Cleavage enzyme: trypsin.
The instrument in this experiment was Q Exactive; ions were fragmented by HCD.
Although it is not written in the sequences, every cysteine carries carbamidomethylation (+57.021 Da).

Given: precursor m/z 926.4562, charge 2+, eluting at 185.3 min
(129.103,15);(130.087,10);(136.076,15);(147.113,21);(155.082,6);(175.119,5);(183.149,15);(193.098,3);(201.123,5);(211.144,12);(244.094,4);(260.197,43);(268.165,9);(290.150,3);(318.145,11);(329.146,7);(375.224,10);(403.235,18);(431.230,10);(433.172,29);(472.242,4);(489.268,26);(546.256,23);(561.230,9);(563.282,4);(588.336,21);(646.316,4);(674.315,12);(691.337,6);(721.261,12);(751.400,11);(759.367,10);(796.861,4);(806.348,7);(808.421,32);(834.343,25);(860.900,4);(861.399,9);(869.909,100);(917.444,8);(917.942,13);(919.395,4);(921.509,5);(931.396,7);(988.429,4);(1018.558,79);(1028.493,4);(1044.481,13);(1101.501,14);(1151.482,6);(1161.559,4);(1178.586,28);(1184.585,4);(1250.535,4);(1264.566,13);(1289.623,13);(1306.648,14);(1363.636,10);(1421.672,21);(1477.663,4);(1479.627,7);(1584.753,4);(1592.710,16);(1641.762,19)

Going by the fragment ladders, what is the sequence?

A neutral mass of 1850.898 Da follows from the precursor at m/z 926.4562 with charge 2+.

y fragments, read from the C-terminus, starting with one water and one proton (19.018):
y1 147.113: +128.095 = K
y2 260.197: +113.084 = L/I
y3 375.224: +115.027 = D
y4 489.268: +114.044 = N
y5 588.336: +99.068 = V
y6 751.400: +163.064 = Y
y7 808.421: +57.021 = G
y8 921.509: +113.088 = L/I
y9 1018.558: +97.049 = P
y10 1178.586: +160.028 = C(+57.02)
y12 1421.672: +243.086 = a gap that fits D + Q, or E + N, or G + W (order open)
y14 1641.762: +220.090 = a gap that fits G + Y (order open)
MH+ - last y ion: 210.14 = a gap that fits L/I + P (order open)

With a proton (1.007) as the starting point, the b ladder from the N-terminus reads:
b2 211.144: +210.137 = a gap that fits L/I + P (order open)
b3 268.165: +57.021 = G
b4 431.230: +163.065 = Y
b6 674.315: +243.085 = a gap that fits D + Q, or E + N, or G + W (order open)
b7 834.343: +160.028 = C(+57.02)
b8 931.396: +97.053 = P
b9 1044.481: +113.085 = L/I
b10 1101.501: +57.020 = G
b11 1264.566: +163.065 = Y
b12 1363.636: +99.070 = V
b14 1592.710: +229.074 = a gap that fits D + N (order open)
Gap between the last b ion and the whole peptide (MH+, less water): 241.18 = a gap that fits K + L/I (order open)

The steps fix [210.137]GY[243.085]CPLGYVNDLK, where a mass stands for residues that they leave open. Each L may be isoleucine.

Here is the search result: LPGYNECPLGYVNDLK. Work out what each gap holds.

210.137 Da is LP, whose residues add up to 210.137.
243.085 Da is NE, whose residues add up to 243.086.
Total: 1850.887 Da calculated, 1850.898 Da from the precursor.

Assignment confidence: 0.99
Peak annotations: 129.103 [y1-H2O], 130.087 [y1-NH3], 136.076 [Y immonium], 147.113 [y1], 155.082 [PG internal], 183.149 [a2], 211.144 [b2], 244.094 [NE internal], 260.197 [y2], 268.165 [b3], 318.145 [PGY internal], 329.146 [VND internal], 375.224 [y3], 403.235 [a4], 431.230 [b4], 472.242 [y4-NH3], 489.268 [y4], 561.230 [PGYNE internal], 588.336 [y5], 646.316 [a6], 674.315 [b6], 721.261 [PGYNEC internal], 751.400 [y6], 806.348 [a7], 808.421 [y7], 834.343 [b7], 860.900 [y15-H2O²⁺], 861.399 [y15-NH3²⁺], 869.909 [y15²⁺], 917.444 [precursor-H2O²⁺], 917.942 [precursor-NH3²⁺], 921.509 [y8], 931.396 [b8], 1018.558 [y9], 1044.481 [b9], 1101.501 [b10], 1161.559 [y10-NH3], 1178.586 [y10], 1264.566 [b11], 1289.623 [y11-H2O], 1363.636 [b12], 1421.672 [y12], 1592.710 [b14], 1641.762 [y14]